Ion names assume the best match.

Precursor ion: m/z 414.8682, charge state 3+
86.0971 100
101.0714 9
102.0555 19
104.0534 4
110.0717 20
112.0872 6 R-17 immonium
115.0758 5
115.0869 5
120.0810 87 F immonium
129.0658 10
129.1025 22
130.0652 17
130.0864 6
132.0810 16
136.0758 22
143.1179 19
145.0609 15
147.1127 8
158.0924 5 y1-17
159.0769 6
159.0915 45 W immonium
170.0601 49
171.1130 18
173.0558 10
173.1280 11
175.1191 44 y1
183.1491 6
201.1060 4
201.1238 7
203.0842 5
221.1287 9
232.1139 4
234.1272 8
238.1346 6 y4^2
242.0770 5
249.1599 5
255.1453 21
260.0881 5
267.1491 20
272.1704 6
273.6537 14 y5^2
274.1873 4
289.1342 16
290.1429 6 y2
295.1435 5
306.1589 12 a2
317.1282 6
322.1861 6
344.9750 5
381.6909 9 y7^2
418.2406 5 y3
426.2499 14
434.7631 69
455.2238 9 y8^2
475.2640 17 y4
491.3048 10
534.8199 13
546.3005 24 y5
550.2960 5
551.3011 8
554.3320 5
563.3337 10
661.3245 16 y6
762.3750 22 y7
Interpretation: WFFTDAGKDR 0.99
Mods: none
Calculated monoisotopic mass: 1241.5829 Da
Matched intensity: 33%
Bond coverage: 8 of 9
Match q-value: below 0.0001
Source protein: Receptor family ligand-binding protein (MXAN_1262, Q1DCV4)
Location: 302-311
Residues whose order the peaks leave open: W1-F2

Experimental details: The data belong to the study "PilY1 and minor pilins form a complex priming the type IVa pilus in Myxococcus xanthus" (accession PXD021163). Species sampled: Myxococcus xanthus DK 1622. The digesting enzyme was trypsin. Data were collected on Q Exactive.